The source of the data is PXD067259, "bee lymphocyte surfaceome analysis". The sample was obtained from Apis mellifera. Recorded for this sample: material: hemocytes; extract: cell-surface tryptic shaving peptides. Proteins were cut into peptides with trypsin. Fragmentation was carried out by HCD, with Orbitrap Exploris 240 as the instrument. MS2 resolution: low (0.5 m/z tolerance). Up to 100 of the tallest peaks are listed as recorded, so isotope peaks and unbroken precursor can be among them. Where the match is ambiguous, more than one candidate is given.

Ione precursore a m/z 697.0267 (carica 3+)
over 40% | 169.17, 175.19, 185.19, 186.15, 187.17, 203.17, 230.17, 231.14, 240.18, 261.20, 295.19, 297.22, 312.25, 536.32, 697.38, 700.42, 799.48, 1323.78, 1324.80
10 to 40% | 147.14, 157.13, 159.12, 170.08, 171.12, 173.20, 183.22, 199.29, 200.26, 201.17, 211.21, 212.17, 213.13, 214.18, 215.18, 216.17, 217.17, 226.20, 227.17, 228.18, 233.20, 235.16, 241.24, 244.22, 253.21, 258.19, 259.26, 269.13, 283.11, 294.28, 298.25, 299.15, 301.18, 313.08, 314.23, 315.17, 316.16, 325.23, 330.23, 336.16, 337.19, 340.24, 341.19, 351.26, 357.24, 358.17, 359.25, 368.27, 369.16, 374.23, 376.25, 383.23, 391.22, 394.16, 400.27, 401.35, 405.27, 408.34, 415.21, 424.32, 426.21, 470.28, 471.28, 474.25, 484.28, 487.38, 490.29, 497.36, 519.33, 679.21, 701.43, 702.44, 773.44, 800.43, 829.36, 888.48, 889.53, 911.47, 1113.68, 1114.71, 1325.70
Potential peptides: {"TEPAAPAQPLTNVVSETAHR": "99%"}
Modifications: none | Chemical formula: C89H145N27O31 | Calculated mass: 2088.0600 Da | Explained intensity: 24% | Protein match: Protein dpy-30 homolog (725102, A0A7M7G0W8) | Position in protein: 14-33 | Species: Apis mellifera | Residues the ladder does not order: T1-A5, P6-Q8, P9-L10, T11-V13, S15-E16
Ions assigned:
175.19,y1
203.17,a2
213.13,b2-H2O
294.28,y2-H2O
312.25,y2
383.23,y3
400.27,y7^2
470.28,b5
484.28,y4
700.42,y6
701.43,y6 13C
799.48,y7
800.43,y7 13C
1113.68,y10
1114.71,y10 13C
1323.78,y12
1324.80,y12 13C